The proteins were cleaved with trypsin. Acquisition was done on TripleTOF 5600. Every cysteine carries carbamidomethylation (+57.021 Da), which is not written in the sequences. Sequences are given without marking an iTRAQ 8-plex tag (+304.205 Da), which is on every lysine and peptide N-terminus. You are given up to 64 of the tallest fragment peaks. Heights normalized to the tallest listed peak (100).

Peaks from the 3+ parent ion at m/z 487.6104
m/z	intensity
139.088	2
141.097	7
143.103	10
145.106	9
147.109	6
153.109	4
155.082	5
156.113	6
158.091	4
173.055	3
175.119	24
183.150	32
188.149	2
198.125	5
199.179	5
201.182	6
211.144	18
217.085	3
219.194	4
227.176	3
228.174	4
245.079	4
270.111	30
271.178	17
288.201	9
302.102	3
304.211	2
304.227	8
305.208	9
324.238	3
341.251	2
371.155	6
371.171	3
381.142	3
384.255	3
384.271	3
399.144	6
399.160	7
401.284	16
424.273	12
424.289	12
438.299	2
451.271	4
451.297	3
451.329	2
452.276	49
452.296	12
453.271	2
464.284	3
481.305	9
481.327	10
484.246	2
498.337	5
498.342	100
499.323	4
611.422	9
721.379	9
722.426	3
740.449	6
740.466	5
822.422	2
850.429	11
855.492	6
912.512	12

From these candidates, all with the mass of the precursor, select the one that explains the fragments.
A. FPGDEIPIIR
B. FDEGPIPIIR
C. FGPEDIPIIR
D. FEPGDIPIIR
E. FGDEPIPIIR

Answer: A, FPGDEIPIIR. Counting the matched b and y ions gives 11 for A, 7 for B, 8 for C, 7 for D and 7 for E.

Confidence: 0.99
Annotated peaks: 175.119 -> y1, 288.201 -> y2, 401.284 -> y3, 498.342 -> y4, 611.422 -> y5, 740.466 -> y6, 855.492 -> y7, 912.512 -> y8, 452.276 -> b1, 721.379 -> b4, 850.429 -> b5, 158.091 -> y1-17, 271.178 -> y2-17, 384.255 -> y3-17, 481.305 -> y4-17, 424.289 -> a1, 822.422 -> a5, 155.082 -> int PG, 173.055 -> int GD, 183.150 -> int IP-28, 199.179 -> int II-28, 211.144 -> int IP, 227.176 -> int II, 453.271 -> int EIPI